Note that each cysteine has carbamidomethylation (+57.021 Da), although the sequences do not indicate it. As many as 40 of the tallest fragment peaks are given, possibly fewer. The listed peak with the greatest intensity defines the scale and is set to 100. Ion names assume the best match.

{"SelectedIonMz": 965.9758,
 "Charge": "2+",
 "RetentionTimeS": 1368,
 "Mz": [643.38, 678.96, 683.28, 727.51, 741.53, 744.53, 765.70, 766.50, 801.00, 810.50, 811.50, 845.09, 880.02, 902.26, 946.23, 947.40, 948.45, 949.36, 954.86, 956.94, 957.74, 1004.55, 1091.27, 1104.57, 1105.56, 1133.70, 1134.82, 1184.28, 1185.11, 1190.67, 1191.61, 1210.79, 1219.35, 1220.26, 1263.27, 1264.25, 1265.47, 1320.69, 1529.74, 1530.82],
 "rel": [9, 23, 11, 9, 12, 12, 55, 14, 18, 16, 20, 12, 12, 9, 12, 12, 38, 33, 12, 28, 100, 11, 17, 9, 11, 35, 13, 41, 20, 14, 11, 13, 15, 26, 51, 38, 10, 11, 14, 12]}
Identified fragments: 810.50 y6 | 1004.55 y8 +GH | 1133.70 y9 +E | 1190.67 y10 +G | 1529.74 y13 +PLE | 765.70 y13²⁺ | 902.26 y16²⁺ +SSV | 741.53 b7 | 1104.57 b11-NH3 | 956.94 p-H2O²⁺ | 1134.82 y9 13C | 1191.61 y10 13C | 1530.82 y13 13C
Proposed peptides:
  QSSVPLEGEGHPEVFYR (confidence 0.90)
PTMs: none
Molecular formula: C86H127N23O28
Calculated mass: 1929.9221 Da
Error: +7.7 ppm
Intensity explained: 29%
Backbone bonds with an ion: 6 of 16
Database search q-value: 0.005
Residues whose order the peaks leave open: S2-V4, P5-E7, G10-H11, P12-R17

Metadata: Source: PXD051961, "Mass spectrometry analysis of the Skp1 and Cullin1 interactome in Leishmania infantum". Organism(s): Leishmania infantum. Sample details: material: promastigote cells; genotype: 3xmyc-mCherry::CUL1 tagged; treatment: anti-myc pull-down, bait CUL1; extract: anti-myc immunoprecipitate, on-bead tryptic digest. Cleaved with trypsin. Spectra were acquired by CID fragmentation; the instrument was LTQ Orbitrap Velos. The fragment scans are low resolution (about ±0.5 m/z).